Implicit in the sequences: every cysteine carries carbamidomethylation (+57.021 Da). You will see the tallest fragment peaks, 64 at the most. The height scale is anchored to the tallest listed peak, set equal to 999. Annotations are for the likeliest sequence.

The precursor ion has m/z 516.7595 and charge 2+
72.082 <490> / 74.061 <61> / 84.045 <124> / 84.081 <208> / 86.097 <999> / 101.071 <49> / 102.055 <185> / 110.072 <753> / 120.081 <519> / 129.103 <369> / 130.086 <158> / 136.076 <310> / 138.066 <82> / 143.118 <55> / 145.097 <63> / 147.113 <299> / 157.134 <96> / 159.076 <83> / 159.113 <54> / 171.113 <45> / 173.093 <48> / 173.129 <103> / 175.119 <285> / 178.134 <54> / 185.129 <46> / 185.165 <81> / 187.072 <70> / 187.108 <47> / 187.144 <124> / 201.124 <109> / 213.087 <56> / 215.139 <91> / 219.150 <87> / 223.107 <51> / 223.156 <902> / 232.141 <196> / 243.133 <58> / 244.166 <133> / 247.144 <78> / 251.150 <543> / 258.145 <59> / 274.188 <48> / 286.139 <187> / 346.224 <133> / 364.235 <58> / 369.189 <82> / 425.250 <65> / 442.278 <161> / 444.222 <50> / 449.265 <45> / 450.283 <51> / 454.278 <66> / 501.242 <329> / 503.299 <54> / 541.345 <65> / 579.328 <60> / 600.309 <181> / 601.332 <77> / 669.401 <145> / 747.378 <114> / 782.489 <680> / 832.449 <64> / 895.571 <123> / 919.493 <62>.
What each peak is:
120.081 → immonium F
72.082 → immonium V
501.242 → y5
175.119 → y1
232.141 → y2
286.139 → b3
600.309 → y6
747.378 → y7
159.076 → a2
187.072 → b2
258.145 → a3
444.222 → y4
Plausible peptides:
- ADVFVGPDGR | 99%
Chemical formula: C45H69N13O15; Monoisotopic mass: 1031.5036 Da; Error: +0.8 ppm; Explained intensity: 23%; Cleavages seen: 7 of 9; Protein match: RRM domain-containing protein (Esi_0055_0022, D7G466); Species: Ectocarpus siliculosus; Measured neutral mass: 1031.504 Da
Probable second peptide in the scan: HIIQVPLGR (2+, m/z 516.82): b2 251.150, b3 364.235, y4 442.278, y5 541.345, y6 669.401, y7 782.489, y8 895.571

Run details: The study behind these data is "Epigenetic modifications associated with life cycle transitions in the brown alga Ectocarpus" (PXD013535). The sample was prepared from Ectocarpus siliculosus. Experimental condition: strain: Ec32; material: histones from isolated nuclei; extract: acid-extracted histones, SDS-PAGE gel band, protease digest. Enzyme used for proteolysis: trypsin. Spectra were acquired by HCD fragmentation; the instrument was Q Exactive HF-X.